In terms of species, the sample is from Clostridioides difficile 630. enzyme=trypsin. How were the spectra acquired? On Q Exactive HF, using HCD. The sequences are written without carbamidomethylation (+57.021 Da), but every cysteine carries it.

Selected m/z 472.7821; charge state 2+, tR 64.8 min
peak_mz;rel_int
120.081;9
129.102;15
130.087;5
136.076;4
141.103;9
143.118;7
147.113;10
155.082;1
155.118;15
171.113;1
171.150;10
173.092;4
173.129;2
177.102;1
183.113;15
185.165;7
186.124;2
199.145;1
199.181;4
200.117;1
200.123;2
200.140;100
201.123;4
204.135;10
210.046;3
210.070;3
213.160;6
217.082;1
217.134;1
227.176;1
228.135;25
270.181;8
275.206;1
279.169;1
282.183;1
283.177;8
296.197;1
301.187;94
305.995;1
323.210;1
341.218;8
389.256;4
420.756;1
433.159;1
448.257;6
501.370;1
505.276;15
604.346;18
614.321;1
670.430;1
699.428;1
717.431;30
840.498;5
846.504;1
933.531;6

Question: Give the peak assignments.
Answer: 200.140 = a2 | 301.187 = y3 | 717.431 = y7 | 228.135 = b2 | 604.346 = y6 | 505.276 = y5 | 129.102 = y1-H2O | 147.113 = y1 | 204.135 = y2 | 120.081 = imm F | 283.177 = y3-H2O | 341.218 = b3 | 270.181 = internal LVG | 185.165 = internal LV-CO | 448.257 = y4 | 213.160 = internal LV | 130.087 = y1-NH3 | 199.181 = internal IL-CO | 186.124 = y2-H2O | 155.082 = internal PG | 227.176 = internal IL | 323.210 = b3-H2O

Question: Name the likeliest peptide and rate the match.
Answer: NILVGFPGK (near certain, 99%)